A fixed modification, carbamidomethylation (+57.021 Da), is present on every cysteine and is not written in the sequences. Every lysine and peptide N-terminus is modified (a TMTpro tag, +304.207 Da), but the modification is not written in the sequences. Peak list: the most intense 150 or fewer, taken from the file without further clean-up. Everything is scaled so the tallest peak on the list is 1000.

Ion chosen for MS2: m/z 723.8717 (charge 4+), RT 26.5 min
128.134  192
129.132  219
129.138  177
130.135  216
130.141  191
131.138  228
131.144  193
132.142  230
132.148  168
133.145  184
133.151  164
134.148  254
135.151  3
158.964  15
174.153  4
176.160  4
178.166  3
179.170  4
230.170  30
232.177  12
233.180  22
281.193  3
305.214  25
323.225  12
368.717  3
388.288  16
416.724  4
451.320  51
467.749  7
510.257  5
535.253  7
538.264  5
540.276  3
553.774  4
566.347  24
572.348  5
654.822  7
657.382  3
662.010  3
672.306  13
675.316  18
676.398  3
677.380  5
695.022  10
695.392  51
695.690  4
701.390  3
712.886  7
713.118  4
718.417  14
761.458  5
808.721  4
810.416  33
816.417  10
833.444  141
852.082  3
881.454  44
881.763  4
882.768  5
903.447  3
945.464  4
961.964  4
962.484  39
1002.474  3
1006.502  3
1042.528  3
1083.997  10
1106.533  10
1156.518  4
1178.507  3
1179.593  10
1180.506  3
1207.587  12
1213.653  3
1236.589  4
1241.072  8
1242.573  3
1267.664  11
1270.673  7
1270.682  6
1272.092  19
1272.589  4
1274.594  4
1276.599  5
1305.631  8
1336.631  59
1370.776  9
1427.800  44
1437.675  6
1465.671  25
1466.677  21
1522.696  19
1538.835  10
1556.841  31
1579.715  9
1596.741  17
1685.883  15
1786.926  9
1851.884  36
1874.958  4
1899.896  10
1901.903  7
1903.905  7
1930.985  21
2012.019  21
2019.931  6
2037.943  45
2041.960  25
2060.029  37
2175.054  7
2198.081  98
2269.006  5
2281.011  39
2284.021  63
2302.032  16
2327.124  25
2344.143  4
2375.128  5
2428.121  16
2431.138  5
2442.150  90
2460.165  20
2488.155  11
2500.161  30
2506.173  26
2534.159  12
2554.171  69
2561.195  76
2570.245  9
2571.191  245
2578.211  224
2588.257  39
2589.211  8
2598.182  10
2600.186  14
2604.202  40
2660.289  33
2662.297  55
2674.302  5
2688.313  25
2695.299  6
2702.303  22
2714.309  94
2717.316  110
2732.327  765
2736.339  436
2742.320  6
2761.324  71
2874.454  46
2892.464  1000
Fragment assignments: 451.32 -> y1+ +K; 566.35 -> y2+ +D; 695.39 -> y3+ +E; 810.42 -> y4+ +D; 881.45 -> y5+ +A; 657.38 -> y6++ +K; 1370.78 -> y7+ +G; 1427.80 -> y8+ +G; 1556.84 -> y9+ +E; 1685.88 -> y10+ +E; 1786.93 -> y11+ +T; 1930.99 -> y13+ +GS; 2060.03 -> y14+ +E; 2175.05 -> y15+ +D; 2375.13 -> y17+ +AE; 718.42 -> b4+; 833.44 -> b5+ +D; 962.48 -> b6+ +E; 510.26 -> b7++ +G; 1106.53 -> b8+ +S; 553.77 -> b8++; 1207.59 -> b9+ +T; 1336.63 -> b10+ +E; 1465.67 -> b11+ +E; 1522.70 -> b12+ +G; 1579.72 -> b13+ +G; 2012.02 -> b14+ +K; 695.02 -> b15+++ +A; 2198.08 -> b16+ +D; 2327.12 -> b17+ +E; 2442.15 -> b18+ +D; 677.38 -> y3-H2O+; 1538.84 -> y9-H2O+; 572.35 -> b3-NH3+; 701.39 -> b4-NH3+; 816.42 -> b5-NH3+; 945.46 -> b6-NH3+; 1002.47 -> b7-NH3+; 1179.59 -> a9+; 1437.68 -> a11+; 2892.46 -> p+; 305.21 -> intact tag; 128.13 -> reporter ion; 129.13 -> reporter ion; 129.14 -> reporter ion; 130.14 -> reporter ion; 130.14 -> reporter ion; 131.14 -> reporter ion; 131.14 -> reporter ion; 132.14 -> reporter ion; 132.15 -> reporter ion; 133.15 -> reporter ion; 133.15 -> reporter ion; 134.15 -> reporter ion; 135.15 -> reporter ion; 1466.68 -> b11+ 13C
Candidates, best first: {"GRAEDEGSTEEGGKADEDK": "secure, 99%"}
Molecular formula: C100[13C]21H197N27[15N]6O47 | Calculated monoisotopic mass: 2891.4566 Da | Precursor error: +0.4 ppm | Explained intensity: 59% | Cleavages seen: 16 of 18 | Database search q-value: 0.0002 | From protein: Transcription elongation factor A like 5 (Tceal5, M0RDJ7) | Protein positions: 51-69 | Residues whose order the peaks leave open: G1-R2, A3-E4

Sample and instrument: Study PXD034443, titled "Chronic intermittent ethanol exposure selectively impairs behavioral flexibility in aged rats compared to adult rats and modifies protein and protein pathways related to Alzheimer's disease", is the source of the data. Sample: Rattus norvegicus. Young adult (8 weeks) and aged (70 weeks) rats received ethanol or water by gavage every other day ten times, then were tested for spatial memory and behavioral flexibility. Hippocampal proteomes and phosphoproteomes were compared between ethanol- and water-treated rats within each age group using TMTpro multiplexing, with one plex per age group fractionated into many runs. Proteins were digested with trypsin. MS instrument: Q Exactive HF.